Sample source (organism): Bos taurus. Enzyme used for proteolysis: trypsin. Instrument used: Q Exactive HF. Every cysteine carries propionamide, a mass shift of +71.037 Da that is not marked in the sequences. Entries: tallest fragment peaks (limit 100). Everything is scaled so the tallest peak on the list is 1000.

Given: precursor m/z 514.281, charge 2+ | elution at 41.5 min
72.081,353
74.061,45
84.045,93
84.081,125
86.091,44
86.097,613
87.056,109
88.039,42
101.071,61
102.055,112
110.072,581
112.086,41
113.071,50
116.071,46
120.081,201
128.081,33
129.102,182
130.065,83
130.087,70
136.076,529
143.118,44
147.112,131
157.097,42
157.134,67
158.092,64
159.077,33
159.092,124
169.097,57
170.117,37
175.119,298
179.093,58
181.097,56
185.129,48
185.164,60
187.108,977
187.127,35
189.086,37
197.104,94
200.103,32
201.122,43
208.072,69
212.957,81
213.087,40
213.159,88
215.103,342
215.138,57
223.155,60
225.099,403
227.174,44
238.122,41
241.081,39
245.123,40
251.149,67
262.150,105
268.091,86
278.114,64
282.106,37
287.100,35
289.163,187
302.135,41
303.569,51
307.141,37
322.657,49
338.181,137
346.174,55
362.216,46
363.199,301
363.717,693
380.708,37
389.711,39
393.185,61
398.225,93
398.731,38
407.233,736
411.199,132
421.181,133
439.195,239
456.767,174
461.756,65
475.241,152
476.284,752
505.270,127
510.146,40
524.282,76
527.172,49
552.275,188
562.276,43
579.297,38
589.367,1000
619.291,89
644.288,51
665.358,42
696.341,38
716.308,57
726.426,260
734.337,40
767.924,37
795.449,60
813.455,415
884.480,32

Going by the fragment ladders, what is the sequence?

Taking the precursor at m/z 514.281 with its charge of 2+, we get a neutral mass of 1026.547 Da.

From the C-terminus, the y series, with water plus one proton (19.018) as its origin:
y1 175.119: +156.101 = R
y2 262.150: +87.031 = S
y3 363.199: +101.049 = T
y4 476.284: +113.085 = L/I
y5 589.367: +113.083 = L/I
y6 726.426: +137.059 = H
y7 813.455: +87.029 = S
Final y -> MH+: 214.10 = maybe D + V; order not shown

We read the b series from the N-terminus, starting from a proton (1.007):
b2 215.103: +214.096 = maybe D + V; order not shown
b3 302.135: +87.032 = S
b4 439.195: +137.060 = H
b5 552.275: +113.080 = L/I
b6 665.358: +113.083 = L/I
From the final b ion to the whole peptide (MH+ minus water): 344.19 = residues left unassigned

Together the steps give {214.096}SHLLTSR, with each open stretch written as its mass. L stands for leucine or isoleucine, which have the same mass.

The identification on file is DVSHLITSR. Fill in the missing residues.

214.096: DV, 214.095 by calculation
Whole peptide: calculated 1026.546 Da, measured 1026.547.

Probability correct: 0.99
Peak labels: 72.081 immonium V; 74.061 immonium T; 86.097 immonium L/I; 88.039 a1; 110.072 immonium H; 112.086 immonium R-NH3; 158.092 y1-NH3; 175.119 y1; 187.108 a2; 189.086 TS internal; 197.104 SH-CO internal; 215.103 b2; 215.138 IT internal; 223.155 HL-CO internal; 225.099 SH internal; 227.174 LI internal; 245.123 y2-NH3; 251.149 HL internal; 262.150 y2; 302.135 b3; 338.181 SHL internal; 346.174 y3-NH3; 363.199 y3; 363.717 y6(2+); 398.225 y7-H2O(2+); 407.233 y7(2+); 411.199 a4; 421.181 b4-H2O; 439.195 b4; 456.767 y8(2+); 476.284 y4; 505.270 prec-H2O(2+); 524.282 a5; 552.275 b5; 589.367 y5; 665.358 b6; 726.426 y6; 795.449 y7-H2O; 813.455 y7